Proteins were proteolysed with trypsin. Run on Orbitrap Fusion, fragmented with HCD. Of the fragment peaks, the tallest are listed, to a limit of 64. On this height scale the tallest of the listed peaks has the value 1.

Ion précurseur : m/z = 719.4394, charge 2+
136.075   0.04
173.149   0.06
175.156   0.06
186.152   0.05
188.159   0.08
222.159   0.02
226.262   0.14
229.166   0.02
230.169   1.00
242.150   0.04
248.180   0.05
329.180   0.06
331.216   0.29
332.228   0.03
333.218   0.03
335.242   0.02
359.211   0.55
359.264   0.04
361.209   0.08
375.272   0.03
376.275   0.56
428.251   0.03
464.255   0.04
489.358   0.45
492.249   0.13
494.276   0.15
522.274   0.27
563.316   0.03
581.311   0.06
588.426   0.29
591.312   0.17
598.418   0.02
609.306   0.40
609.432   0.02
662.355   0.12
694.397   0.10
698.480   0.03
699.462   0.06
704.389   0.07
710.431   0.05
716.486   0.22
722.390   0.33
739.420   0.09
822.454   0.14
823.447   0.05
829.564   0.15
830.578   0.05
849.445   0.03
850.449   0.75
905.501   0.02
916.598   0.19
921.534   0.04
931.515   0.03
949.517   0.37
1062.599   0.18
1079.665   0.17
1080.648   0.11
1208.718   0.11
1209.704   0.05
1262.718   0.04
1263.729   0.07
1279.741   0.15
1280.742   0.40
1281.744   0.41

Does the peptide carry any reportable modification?
Yes: a TMT 6/10/11-plex tag on the N-terminus and a TMT 6/10/11-plex tag on K8.

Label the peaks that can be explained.
136.075 immonium Y
230.169 tag ion
242.150 LQ internal
329.180 SLQ internal
331.216 a1+
359.211 b1+
376.275 y1+
428.251 SLQV internal
489.358 y2+
494.276 a2+
522.274 b2+
581.311 a3+
588.426 y3+
609.306 b3+
694.397 a4+
699.462 y4-NH3+
710.431 prec-H2O++
716.486 y4+
722.390 b4+
822.454 a5+
829.564 y5+
850.449 b5+
916.598 y6+
949.517 b6+
1062.599 b7+
1079.665 y7+

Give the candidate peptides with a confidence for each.
(tmt)-EYSLQVLK(tmt) - 0.99

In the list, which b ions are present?
b1, b2, b3, b4, b5, b6 and b7.

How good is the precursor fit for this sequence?
The deviation from the calculated m/z of 719.4395 is -0.1 ppm.